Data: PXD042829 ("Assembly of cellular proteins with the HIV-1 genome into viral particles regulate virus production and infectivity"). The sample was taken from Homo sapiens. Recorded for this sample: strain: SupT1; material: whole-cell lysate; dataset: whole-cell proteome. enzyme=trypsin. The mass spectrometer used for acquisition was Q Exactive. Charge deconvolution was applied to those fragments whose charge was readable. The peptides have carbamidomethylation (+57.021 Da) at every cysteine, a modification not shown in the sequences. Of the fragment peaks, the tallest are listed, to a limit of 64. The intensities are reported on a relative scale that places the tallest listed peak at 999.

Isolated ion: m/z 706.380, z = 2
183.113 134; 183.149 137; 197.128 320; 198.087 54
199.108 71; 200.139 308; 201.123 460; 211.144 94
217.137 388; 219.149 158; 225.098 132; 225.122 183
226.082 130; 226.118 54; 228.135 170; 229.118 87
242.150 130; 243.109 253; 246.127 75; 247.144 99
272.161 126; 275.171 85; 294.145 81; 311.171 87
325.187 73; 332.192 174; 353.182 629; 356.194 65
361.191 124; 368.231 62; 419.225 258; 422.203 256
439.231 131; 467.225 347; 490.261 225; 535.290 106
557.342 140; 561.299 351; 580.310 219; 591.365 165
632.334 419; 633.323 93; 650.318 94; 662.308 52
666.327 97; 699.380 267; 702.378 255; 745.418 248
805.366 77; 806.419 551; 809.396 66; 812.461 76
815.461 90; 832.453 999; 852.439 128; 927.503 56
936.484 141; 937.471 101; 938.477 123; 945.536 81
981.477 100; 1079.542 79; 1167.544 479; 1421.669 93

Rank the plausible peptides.
(-17.03)-QLQNISLAAASGGAK
P(correct): 99%

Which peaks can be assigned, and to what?
a2 197.128 | y2-H2O 200.139 | y2-NH3 201.123 | b2 225.122 | int NI 228.135 | int LQ 242.150 | int QN 243.109 | int SLA 272.161 | y3 275.171 | a3 325.187 | y4 332.192 | b3 353.182 | int LQN 356.194 | y5 419.225 | a4 439.231 | b4 467.225 | y6 490.261 | y7 561.299 | b5 580.310 | y8 632.334 | b6-NH3 650.318 | y9 745.418 | y10 832.453 | y11 945.536

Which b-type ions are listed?
b2, b3, b4 and b5.

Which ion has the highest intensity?
Ion y10 is the peak at m/z 832.453: the last 10 residues (SLAAASGGAK), charge 1+.

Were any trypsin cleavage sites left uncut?
There are none.